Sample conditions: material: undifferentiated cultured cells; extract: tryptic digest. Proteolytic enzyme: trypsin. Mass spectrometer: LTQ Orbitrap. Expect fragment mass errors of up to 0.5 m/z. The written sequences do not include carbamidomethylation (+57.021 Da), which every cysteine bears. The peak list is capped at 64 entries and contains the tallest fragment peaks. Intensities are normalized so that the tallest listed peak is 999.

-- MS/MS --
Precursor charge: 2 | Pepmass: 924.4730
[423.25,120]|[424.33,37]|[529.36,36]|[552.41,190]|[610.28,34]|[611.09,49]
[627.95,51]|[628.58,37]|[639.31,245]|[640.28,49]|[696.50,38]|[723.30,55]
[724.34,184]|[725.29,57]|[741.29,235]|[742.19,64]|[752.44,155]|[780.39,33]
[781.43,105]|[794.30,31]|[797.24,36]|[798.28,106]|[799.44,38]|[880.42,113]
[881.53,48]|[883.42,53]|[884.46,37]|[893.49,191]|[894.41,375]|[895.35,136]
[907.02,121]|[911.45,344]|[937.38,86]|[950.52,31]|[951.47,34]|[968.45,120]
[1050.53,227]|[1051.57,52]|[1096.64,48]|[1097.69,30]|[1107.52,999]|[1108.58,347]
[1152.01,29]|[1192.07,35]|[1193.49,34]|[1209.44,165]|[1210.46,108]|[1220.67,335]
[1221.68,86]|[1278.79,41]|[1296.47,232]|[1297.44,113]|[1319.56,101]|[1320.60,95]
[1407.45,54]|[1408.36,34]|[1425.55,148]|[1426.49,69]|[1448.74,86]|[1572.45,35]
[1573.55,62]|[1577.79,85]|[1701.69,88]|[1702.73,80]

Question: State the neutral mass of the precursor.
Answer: Result 1846.931 Da; calc: (m/z − 1.00728) × 2.

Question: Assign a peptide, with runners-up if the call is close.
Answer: NGVEEVLGLGQLSEFEK, probability 99%

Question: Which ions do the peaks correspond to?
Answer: 423.25 = y3, 552.41 = y4, 639.31 = y5, 752.44 = y6, 880.42 = y7, 937.38 = y8, 1050.53 = y9, 1107.52 = y10, 1220.67 = y11, 1319.56 = y12, 1448.74 = y13, 1577.79 = y14, 529.36 = b5, 741.29 = b7, 798.28 = b8, 911.45 = b9, 968.45 = b10, 1096.64 = b11, 1209.44 = b12, 1296.47 = b13, 1425.55 = b14, 1701.69 = b16, 610.28 = b6-H2O, 723.30 = b7-H2O, 724.34 = b7-NH3, 780.39 = b8-H2O, 781.43 = b8-NH3, 893.49 = b9-H2O, 894.41 = b9-NH3, 950.52 = b10-H2O, 951.47 = b10-NH3, 1278.79 = b13-H2O, 883.42 = a9, 424.33 = y3 13C, 640.28 = y5 13C, 725.29 = b7-NH3 13C, 742.19 = b7 13C, 799.44 = b8 13C, 881.53 = y7 13C, 895.35 = b9-NH3 13C, 1051.57 = y9 13C, 1097.69 = b11 13C, 1108.58 = y10 13C, 1210.46 = b12 13C, 1221.68 = y11 13C, 1297.44 = b13 13C, 1320.60 = y12 13C, 1426.49 = b14 13C, 1702.73 = b16 13C

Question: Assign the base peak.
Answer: That's y10 at m/z 1107.52, in other words the last 10 residues (GLGQLSEFEK), charge 1+.

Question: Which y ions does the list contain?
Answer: y3, y4, y5, y6, y7, y8, y9, y10, y11, y12, y13 and y14.

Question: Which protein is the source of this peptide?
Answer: Malate dehydrogenase (Os05g0574400, Q65XJ3), residues 300 to 316.